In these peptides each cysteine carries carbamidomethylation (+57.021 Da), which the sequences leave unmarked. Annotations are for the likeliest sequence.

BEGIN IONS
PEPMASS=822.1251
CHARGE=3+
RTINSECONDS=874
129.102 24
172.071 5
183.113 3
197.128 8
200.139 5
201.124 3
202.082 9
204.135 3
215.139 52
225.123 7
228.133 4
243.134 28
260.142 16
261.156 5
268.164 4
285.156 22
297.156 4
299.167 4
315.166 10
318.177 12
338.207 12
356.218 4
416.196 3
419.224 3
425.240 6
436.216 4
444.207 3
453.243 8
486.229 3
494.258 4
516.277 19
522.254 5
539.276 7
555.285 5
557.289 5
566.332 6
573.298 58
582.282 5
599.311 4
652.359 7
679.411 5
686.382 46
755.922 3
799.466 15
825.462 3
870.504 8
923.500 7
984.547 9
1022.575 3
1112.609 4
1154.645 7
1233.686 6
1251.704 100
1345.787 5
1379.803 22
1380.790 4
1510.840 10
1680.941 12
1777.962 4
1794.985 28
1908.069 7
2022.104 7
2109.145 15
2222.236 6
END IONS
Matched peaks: 204.14 [y2] | 261.16 [y3] | 318.18 [y4] | 419.22 [y5] | 516.28 [y6] | 573.30 [y7] | 686.38 [y8] | 799.47 [y9] | 870.50 [y10] | 984.55 [y11] | 1154.65 [y13] | 1251.70 [y14] | 1379.80 [y15] | 1510.84 [y16] | 755.92 [y16^2] | 1680.94 [y18] | 1794.99 [y19] | 1908.07 [y20] | 2022.10 [y21] | 2109.15 [y22] | 2222.24 [y23] | 243.13 [b2] | 356.22 [b3] | 557.29 [b5] | 129.10 [y1-H2O] | 555.29 [y7-H2O] | 1233.69 [y14-H2O] | 1777.96 [y19-NH3] | 225.12 [b2-H2O] | 338.21 [b3-H2O] | 425.24 [b4-H2O] | 539.28 [b5-H2O] | 652.36 [b6-H2O] | 215.14 [a2] | 172.07 [int NG] | 183.11 [int LS-H2O] | 200.14 [int NI-CO] | 201.12 [int LS] | 202.08 [int SN] | 228.13 [int NI] | 260.14 [int MK] | 268.16 [int PGL] | 285.16 [int ING] | 297.16 [int LSN-H2O] | 315.17 [int LSN] | 416.20 [int NGIM] | 453.24 [int PGLNA] | 566.33 [int PGLNAI]
Match: EILSNINGIMKPGLNAILGPTGGGK (almost certain, 99%)
Elemental formula: C108H186N30O33S; Calculated monoisotopic mass: 2463.3519 Da; Share of listed intensity explained: 90%; Cleavages seen: 20 of 24; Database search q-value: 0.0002; Neutral mass: 2463.353 Da; Order not shown by the fragments: E1-I2, G8-I9, G13-L14, G24-K25

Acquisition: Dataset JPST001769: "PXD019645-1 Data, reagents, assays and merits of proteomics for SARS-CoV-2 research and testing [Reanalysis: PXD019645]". The protease here was trypsin. Tandem mass spectra were obtained on Orbitrap Fusion Lumos.